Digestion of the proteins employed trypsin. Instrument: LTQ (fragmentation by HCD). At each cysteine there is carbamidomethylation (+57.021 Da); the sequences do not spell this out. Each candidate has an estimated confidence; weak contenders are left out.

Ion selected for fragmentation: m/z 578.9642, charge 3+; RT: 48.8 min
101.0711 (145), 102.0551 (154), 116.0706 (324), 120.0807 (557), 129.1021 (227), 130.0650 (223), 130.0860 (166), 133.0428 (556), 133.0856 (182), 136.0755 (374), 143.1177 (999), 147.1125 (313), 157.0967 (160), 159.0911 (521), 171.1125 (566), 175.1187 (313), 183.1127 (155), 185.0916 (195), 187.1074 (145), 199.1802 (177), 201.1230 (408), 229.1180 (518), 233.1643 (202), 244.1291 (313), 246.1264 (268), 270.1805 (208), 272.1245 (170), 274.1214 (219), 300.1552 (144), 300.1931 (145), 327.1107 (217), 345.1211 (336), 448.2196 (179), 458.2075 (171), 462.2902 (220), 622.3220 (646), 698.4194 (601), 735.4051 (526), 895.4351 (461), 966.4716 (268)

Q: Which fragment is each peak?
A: 102.0551: imm(E) | 129.1021: y1-H2O | 130.0860: y1-NH3 | 133.0428: imm(C(cam)) | 143.1177: a2 | 147.1125: y1 | 171.1125: b2 | 270.1805: b3 | 272.1245: internal-EAA | 300.1552: internal-VEA | 448.2196: y7^2+ | 462.2902: y4 | 622.3220: y5 | 735.4051: y6 | 895.4351: y7 | 966.4716: y8

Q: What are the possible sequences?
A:
1. GLVEVEAAACLCTTLK (prob. 99%)

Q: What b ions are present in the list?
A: b2 and b3.

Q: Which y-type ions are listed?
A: y1, y4, y5, y6, y7 and y8.

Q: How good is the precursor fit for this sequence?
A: Theory gives m/z 578.9637; the error is then +0.9 ppm.